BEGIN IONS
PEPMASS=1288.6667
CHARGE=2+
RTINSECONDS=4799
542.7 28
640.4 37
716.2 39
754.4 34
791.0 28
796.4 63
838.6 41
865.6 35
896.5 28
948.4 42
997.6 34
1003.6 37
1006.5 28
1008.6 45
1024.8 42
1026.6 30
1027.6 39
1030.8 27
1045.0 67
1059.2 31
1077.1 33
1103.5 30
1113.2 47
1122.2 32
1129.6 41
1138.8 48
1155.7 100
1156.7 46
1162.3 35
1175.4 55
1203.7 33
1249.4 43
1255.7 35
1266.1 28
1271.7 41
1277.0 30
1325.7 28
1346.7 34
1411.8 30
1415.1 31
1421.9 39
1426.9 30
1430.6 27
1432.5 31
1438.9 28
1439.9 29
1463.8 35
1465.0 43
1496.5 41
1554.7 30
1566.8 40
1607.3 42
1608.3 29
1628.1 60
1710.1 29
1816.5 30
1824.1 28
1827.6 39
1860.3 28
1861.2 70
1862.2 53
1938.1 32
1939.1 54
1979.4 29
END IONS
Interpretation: NLPWKDLGVDIAVESTGLFTDGTK, probability 90%
Elemental formula: C116H182N28O38
Calculated monoisotopic mass: 2575.3170 Da
Error: +0.7 ppm
Intensity explained: 24%
Bonds covered: 9 of 23
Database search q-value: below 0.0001
Species: Cutibacterium granulosum
Precursor neutral mass: 2575.319 Da
Order taken from the database: N1-L2, P3-K5, G8-D10, A12-V13, S15-T16, G17-K24
Labelled peaks: y8 (838.6) | y10 (1026.6) | y11 (1155.7) | y13 (1325.7) | y14 (1438.9) | y17 (1710.1) | y19 (1938.1) | y22^2 (1175.4) | b6 (754.4) | b10 (1138.8) | b13 (1421.9) | b9-NH3 (1006.5) | a8 (896.5) | y11 isotope (1156.7) | y14 isotope (1439.9)

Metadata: The analysed material came from Cutibacterium granulosum DSM 20700. Enzymatic digestion was performed using trypsin. Spectra were recorded on Orbitrap Fusion Lumos using CID fragmentation. Fragment masses are of low resolution, good to about 0.5 m/z.